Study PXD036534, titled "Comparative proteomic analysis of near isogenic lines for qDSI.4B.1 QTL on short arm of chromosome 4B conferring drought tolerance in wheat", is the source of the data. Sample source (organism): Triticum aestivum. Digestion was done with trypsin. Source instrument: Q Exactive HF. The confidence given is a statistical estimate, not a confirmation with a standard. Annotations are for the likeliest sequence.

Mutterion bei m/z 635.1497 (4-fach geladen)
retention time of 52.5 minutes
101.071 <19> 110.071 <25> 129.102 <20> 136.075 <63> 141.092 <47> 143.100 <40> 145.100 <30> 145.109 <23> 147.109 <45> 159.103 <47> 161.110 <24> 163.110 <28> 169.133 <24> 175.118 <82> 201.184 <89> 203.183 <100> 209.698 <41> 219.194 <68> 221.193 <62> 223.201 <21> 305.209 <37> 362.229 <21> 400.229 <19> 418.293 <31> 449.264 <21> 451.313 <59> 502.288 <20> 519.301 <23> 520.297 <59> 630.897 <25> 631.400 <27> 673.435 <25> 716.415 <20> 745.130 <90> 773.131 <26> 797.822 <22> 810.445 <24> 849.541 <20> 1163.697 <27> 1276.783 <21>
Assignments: 175.118 [y1 +R]; 849.541 [y4 +EK(itraq8)L]; 1163.697 [y7 +TNV]; 1276.783 [y8 +L]; 673.435 [y12^3+]; 362.229 [b1 +(itraq8)-G]; 449.264 [b2 +S]; 520.297 [b3 +A]; 716.415 [b5 +PV]; 631.400 [b7^2+ +K(itraq8)L]; 502.288 [b3-18]; 630.897 [p-17^4+]; 305.209 [cleaved tag]
Peptide: (itraq8)-GSAPVK(itraq8)LLTNVEK(itraq8)LR, 0.99
Modified residues: an iTRAQ 8-plex tag on the N-terminus, an iTRAQ 8-plex tag on K6 and an iTRAQ 8-plex tag on K13; Precursor mass error: -5.3 ppm; Explained intensity: 27%; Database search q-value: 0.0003